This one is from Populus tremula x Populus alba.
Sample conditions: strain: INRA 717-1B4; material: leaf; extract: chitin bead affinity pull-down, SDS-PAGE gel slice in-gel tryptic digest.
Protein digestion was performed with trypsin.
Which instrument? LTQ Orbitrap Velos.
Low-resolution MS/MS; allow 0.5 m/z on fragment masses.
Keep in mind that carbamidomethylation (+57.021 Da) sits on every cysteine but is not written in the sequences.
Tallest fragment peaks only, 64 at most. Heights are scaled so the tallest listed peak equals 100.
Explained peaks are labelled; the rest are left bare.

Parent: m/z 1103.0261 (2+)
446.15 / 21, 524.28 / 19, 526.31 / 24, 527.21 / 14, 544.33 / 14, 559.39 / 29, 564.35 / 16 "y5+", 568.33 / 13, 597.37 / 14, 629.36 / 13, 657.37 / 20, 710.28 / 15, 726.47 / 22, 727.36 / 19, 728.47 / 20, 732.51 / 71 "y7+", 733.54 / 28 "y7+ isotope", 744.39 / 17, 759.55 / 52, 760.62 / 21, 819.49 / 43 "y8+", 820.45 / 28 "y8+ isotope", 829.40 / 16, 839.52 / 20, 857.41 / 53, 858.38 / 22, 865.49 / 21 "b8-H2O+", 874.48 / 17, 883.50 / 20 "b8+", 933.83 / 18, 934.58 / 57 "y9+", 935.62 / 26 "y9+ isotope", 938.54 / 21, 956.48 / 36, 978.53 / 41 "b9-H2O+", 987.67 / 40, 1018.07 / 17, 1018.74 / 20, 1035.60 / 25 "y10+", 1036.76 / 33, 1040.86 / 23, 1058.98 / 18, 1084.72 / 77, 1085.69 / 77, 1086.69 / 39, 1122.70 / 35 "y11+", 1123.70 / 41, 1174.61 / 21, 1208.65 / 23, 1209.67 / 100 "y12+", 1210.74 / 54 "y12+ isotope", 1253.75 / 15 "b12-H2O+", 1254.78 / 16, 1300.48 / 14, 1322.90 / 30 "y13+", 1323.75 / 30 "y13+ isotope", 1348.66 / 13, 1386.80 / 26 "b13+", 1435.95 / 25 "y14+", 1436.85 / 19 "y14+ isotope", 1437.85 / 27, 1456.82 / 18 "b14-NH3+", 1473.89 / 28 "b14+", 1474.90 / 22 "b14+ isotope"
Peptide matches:
* TSYGFDVLLSSTN(deam)SPAFNAGR | 0.90
PTMs: deamidation on N13
Formula: C97H145N25O34
Precursor mass error: -0.4 ppm
Explained intensity: 43%
Bond coverage: 9 of 20
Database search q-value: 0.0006
Order not fixed by the main ion series: T1-V7, P15-A16, F17-R21